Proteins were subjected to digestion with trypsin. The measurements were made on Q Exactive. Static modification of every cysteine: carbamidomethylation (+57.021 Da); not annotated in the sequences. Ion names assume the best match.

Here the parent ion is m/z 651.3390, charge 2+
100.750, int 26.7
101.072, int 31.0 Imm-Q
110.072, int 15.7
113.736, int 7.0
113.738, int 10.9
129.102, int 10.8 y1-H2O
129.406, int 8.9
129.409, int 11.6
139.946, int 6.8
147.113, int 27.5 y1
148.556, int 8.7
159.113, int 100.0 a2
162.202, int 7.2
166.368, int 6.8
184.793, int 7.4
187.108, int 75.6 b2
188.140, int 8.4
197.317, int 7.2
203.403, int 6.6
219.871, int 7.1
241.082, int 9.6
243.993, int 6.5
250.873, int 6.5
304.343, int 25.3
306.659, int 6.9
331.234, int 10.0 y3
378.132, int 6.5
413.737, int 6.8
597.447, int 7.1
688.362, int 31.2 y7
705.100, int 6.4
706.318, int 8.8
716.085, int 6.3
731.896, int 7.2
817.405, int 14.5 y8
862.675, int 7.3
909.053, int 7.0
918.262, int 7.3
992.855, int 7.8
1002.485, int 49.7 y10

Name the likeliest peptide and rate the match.
SVLGQEGGQDAIK
Certainty: 99%